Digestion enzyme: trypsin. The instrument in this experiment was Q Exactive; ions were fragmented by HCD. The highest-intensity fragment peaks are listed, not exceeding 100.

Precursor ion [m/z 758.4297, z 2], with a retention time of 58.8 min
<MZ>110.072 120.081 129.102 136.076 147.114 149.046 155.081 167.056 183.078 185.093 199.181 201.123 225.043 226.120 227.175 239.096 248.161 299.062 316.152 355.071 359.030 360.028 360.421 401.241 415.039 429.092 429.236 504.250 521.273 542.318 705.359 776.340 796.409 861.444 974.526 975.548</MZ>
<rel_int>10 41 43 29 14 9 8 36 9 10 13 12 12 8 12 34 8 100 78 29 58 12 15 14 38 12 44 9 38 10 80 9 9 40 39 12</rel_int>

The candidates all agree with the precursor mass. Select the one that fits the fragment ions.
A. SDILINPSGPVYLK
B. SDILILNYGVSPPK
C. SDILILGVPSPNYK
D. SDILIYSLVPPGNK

Result: C, SDILILGVPSPNYK.

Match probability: 98%
Peaks accounted for: 147.114 = y1, 521.273 = y4, 705.359 = y6, 861.444 = y8, 974.526 = y9, 316.152 = b3, 429.236 = b4, 542.318 = b5, 129.102 = y1-18, 504.250 = y4-17, 401.241 = a4, 136.076 = imm Y